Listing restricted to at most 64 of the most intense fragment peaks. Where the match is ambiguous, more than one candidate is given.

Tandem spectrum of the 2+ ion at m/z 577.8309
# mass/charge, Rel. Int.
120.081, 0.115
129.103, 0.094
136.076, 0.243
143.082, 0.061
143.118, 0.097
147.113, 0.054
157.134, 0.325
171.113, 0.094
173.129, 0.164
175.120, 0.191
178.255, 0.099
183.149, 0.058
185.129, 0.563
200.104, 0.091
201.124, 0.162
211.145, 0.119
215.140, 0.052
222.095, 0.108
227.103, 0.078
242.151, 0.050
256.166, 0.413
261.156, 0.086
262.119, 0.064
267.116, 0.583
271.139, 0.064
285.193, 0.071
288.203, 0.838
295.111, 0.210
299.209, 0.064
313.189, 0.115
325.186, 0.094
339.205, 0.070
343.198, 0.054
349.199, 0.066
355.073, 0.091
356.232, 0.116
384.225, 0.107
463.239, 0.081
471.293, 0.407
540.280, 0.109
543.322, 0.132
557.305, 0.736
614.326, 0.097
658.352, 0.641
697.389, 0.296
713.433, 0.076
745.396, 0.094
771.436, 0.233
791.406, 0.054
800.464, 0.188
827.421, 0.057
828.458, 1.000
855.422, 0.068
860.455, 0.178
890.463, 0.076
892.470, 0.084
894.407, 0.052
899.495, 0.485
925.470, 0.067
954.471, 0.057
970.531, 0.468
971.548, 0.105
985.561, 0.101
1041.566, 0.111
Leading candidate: LAAAGLTPGDIR (prob. 99%)
PTMs: none
Elemental formula: C50H87N15O16
Matched intensity: 59%
Bonds covered: 9 of 11
Precursor neutral mass: 1153.647 Da
Stretches of unproven order: P8-D10
Annotated peaks:
175.120 → y(1)
288.203 → y(2)
557.305 → y(5)
658.352 → y(6)
771.436 → y(7)
828.458 → y(8)
899.495 → y(9)
970.531 → y(10)
1041.566 → y(11)
185.129 → b(2)
256.166 → b(3)
384.225 → b(5)
540.280 → y(5)-17
157.134 → a(2)
356.232 → a(5)
143.082 → internal AA
143.118 → internal GL-28
171.113 → internal GL
200.104 → internal AAG
215.140 → internal LT
242.151 → internal AGL
271.139 → internal AAAG
313.189 → internal AAGL
343.198 → internal AGLT

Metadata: Source organism: Moorella thermoacetica ATCC 39073. The sample: strain: ATCC 39073. Peptides were generated by digestion with trypsin. How were the spectra acquired? On Orbitrap Fusion Lumos, using HCD.